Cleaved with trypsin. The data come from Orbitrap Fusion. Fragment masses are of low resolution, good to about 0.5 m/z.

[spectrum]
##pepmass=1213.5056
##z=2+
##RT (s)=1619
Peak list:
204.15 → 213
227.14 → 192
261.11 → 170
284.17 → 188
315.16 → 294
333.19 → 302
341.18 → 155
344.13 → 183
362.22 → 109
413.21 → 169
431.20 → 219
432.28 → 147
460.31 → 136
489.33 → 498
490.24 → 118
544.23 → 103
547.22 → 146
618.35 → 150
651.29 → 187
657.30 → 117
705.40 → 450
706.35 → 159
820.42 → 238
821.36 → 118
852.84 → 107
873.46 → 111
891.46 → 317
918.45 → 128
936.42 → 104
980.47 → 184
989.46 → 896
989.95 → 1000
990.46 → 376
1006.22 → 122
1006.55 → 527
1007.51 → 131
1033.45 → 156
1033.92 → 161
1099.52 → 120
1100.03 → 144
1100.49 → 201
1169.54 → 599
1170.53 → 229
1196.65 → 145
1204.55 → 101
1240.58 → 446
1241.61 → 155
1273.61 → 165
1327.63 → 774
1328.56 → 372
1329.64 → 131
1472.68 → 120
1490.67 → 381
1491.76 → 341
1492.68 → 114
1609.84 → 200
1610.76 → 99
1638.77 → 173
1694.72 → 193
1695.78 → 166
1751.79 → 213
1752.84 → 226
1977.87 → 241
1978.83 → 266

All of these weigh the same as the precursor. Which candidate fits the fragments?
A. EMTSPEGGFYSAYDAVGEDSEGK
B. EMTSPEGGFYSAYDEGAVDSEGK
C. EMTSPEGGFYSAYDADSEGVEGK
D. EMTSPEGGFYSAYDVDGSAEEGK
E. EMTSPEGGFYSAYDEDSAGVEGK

EMTSPEGGFYSAYDADSEGVEGK, choice C.

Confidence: 99%
Peak labels: y2 204.15; b2 261.11; y3-H2O 315.16; y3 333.19; b3-H2O 344.13; b3 362.22; b4-H2O 431.20; y4 432.28; y5 489.33; y5 13C 490.24; y6 618.35; b6-H2O 657.30; y7 705.40; y7 13C 706.35; y8 820.42; y8 13C 821.36; y9-H2O 873.46; y9 891.46; b9-H2O 918.45; b9 936.42; y19-H2O(2+) 980.47; y19(2+) or y10-NH3 989.46; y10 1006.55; y10 13C 1007.51; b10 1099.52; y11 1169.54; y11 13C 1170.53; precursor-H2O(2+) 1204.55; y12 1240.58; y12 13C 1241.61; y13 1327.63; y13 13C 1328.56; y14-H2O 1472.68; y14 1490.67; y14 13C 1491.76; y16 1694.72; y16 13C 1695.78; y17 1751.79; y17 13C 1752.84; y19 1977.87; y19 13C 1978.83